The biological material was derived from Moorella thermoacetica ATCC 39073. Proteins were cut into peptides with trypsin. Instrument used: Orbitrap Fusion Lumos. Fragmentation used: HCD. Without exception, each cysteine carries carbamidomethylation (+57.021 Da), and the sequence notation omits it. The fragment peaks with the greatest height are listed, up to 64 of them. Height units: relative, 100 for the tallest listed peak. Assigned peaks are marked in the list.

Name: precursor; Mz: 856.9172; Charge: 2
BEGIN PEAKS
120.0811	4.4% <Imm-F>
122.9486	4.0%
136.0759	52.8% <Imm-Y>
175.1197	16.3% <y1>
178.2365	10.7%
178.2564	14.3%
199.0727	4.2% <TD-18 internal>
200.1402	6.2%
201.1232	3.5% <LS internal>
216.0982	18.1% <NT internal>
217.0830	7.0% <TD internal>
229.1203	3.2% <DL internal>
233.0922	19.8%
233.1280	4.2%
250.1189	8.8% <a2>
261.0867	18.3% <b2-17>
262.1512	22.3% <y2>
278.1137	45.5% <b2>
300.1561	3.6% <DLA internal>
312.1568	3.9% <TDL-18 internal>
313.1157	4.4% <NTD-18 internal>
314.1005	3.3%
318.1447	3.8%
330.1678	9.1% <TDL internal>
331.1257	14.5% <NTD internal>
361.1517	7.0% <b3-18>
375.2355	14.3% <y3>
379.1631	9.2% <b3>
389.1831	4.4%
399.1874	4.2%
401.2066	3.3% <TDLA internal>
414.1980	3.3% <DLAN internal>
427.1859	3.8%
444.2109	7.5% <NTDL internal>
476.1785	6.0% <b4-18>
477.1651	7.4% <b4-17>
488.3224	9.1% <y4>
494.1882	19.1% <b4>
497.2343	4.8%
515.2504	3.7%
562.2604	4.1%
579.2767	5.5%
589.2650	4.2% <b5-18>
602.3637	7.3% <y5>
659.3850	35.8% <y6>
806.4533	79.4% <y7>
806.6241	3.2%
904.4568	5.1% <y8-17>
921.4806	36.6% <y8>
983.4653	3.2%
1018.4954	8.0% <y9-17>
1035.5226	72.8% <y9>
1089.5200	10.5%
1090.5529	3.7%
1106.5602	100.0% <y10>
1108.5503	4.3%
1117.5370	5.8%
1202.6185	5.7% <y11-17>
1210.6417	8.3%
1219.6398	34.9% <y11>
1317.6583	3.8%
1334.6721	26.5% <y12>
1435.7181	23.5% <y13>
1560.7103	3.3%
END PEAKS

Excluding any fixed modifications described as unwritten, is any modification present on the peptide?
No reportable modification.

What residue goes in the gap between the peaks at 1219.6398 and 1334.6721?
The two peaks differ by 115.0323; this matches aspartate (D), residue mass 115.0269.

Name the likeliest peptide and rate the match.
YNTDLANDFGNLLSR
Chance of being right: 0.99

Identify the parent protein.
Methionine--tRNA ligase (metG, Q2RMF2), residues 345 to 359 (shared; other genes: 1).